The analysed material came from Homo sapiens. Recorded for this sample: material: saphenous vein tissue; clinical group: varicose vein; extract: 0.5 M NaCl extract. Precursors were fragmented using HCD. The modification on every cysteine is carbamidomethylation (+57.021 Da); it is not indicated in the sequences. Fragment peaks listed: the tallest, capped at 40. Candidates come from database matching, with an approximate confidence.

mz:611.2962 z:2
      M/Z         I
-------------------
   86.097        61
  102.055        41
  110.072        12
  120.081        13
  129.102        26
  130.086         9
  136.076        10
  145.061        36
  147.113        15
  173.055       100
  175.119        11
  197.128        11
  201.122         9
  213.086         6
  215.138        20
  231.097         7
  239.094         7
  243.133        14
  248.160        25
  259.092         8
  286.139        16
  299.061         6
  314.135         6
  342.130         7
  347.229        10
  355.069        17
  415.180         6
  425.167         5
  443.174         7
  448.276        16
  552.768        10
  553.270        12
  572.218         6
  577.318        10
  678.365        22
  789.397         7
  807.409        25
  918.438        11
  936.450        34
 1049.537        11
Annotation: y1 (147.113) | y2 (248.160) | y3 (347.229) | y4 (448.276) | y5 (577.318) | y6 (678.365) | y7 (807.409) | y8 (936.450) | y9 (1049.537) | b1 (173.055) | b2 (286.139) | b3 (415.180) | y1-H2O (129.102) | y1-NH3 (130.086) | y7-H2O (789.397) | y8-H2O (918.438) | a1 (145.061) | int. TV (201.122) | int. ET-H2O (213.086) | int. IE-CO (215.138) | int. ET (231.097) | int. IE (243.133) | int. EE (259.092) | imm L/I (86.097) | imm E (102.055)
Potential peptides:
1) (carb)-EIEETETVTK (prob. 99%)
Molecular formula: C50H84N12O23
Monoisotopic mass: 1220.5772 Da
Mass error: +0.5 ppm
Protein match: Caldesmon (CALD1, Q05682)
Residues: 161-170
Measured neutral mass: 1220.578 Da
Residues whose order the peaks leave open: none